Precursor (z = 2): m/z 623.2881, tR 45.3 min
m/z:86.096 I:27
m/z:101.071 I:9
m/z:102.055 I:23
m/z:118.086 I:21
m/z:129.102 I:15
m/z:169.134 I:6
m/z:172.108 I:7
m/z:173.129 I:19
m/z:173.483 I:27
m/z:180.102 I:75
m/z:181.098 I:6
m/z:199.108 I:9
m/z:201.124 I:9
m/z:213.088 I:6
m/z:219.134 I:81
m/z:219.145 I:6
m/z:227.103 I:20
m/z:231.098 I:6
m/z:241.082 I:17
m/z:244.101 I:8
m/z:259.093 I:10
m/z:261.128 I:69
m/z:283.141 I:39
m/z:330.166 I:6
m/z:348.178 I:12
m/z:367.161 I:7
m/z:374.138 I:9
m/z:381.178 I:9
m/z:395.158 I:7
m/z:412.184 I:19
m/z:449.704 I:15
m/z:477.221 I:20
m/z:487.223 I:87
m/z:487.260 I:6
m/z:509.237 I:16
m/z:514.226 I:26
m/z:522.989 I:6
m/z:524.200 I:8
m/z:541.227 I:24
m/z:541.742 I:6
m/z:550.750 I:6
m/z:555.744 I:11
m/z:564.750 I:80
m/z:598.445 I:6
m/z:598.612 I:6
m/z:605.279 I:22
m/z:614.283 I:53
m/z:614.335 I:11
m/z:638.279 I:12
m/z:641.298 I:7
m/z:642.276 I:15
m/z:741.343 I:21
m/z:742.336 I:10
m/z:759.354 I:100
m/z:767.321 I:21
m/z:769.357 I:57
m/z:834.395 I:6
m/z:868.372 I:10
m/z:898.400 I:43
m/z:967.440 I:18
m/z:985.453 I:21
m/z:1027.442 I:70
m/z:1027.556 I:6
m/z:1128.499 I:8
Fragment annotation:
* 118.086 = y(1) +V
* 219.134 = y(2) +T
* 348.178 = y(3) +E
* 477.221 = y(4) +E
* 605.279 = y(5) +Q
* 759.354 = y(7) +PG
* 985.453 = y(9) +PE
* 261.128 = b(2) +IM[+15.9949]
* 487.223 = b(4) +PE
* 641.298 = b(6) +PG
* 769.357 = b(7) +Q
* 898.400 = b(8) +E
* 1027.442 = b(9) +E
* 1128.499 = b(10) +T
* 201.124 = y(2)-H2O
* 330.166 = y(3)-H2O
* 741.343 = y(7)-H2O
* 967.440 = y(9)-H2O
* 614.283 = precursor-H2O++
* 199.108 = int(PE-CO)
* 213.088 = int(ET-H2O)
* 227.103 = int(PE)
* 231.098 = int(ET)
* 241.082 = int(EE-H2O)
* 259.093 = int(EE)
* 283.141 = int(PGQ)
* 374.138 = int(M[+15.9949]PE)
* 381.178 = int(PEPG)
* 412.184 = int(EPGQ)
* 509.237 = int(PEPGQ)
* 541.227 = int(PGQEE)
* 638.279 = int(PEPGQE)
* 642.276 = int(PGQEET)
* 86.096 = imm. L/I
* 101.071 = imm. Q
* 102.055 = imm. E
Sequences that fit: {"IM[+15.9949]PEPGQEETV": "very strong, 99%"}
Formula: C52H84N12O21S | Mass error: +1.7 ppm | Cleavages seen: 7 of 10 | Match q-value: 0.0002 | Species: Homo sapiens | Neutral mass: 1244.562 Da | Order not shown by the fragments: I1-M2, P3-E4, P5-G6

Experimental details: The analysed material came from Homo sapiens. Conditions of this sample: run type: fraction series; strain: SK-N-MC expressing HLA-A*02:01; material: cells; health: Ewing sarcoma; treatment: interferon gamma; dose: 100 IU/mL; time: 24 h; extract: HLA class I peptides (bb7.2 immunoprecipitation); fraction: 3. Digestion: none; peptides measured without protease treatment. The instrument was Orbitrap Fusion, and the fragmentation method was HCD.